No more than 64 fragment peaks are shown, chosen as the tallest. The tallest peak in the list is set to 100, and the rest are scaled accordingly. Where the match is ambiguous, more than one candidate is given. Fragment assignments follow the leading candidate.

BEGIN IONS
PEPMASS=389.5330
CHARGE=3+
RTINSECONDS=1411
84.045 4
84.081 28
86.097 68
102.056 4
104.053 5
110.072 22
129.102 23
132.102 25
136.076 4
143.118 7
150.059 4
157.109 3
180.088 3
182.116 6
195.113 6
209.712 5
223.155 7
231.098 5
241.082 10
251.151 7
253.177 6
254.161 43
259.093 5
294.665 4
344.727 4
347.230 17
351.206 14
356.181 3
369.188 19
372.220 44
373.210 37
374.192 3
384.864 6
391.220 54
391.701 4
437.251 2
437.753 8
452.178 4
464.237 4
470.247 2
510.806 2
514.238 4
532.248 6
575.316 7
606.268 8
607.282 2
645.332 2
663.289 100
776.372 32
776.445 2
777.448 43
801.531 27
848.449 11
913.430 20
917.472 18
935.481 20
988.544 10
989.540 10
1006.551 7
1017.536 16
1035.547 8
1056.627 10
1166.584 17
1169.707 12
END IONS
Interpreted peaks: {"150.059": "y1", "606.268": "y5", "663.289": "y6", "776.372": "y7", "913.430": "y8", "254.161": "b2", "391.220": "b3", "1017.536": "b9", "373.210": "b3-H2O", "374.192": "b3-NH3", "989.540": "a9", "1166.584": "precursor", "223.155": "HL-CO internal", "251.151": "HL internal", "84.045": "imm E-H2O", "86.097": "imm L/I", "102.056": "imm E", "104.053": "imm M", "110.072": "imm H"}
Proposed peptide: RPHLGGRNEM
Reliability: 99%
Monoisotopic mass: 1165.5775 Da
Mass error: -0.2 ppm
Explained intensity: 50%
Protein: Transcription factor AP-2 gamma (TFAP2C, Q92754)
Species: Homo sapiens
Observed mass: 1165.577 Da
Order not shown by the fragments: R1-P2, G6-E9

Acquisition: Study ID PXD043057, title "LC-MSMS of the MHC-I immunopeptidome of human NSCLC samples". This one is from Homo sapiens. Sample details: material: lung tumor tissue; clinical group: non-small cell lung carcinoma; extract: MHC class I immunoprecipitation (W6/32), eluted peptides. Was there a digestion step? No, the peptides were measured without protease treatment. The data come from orbitrap.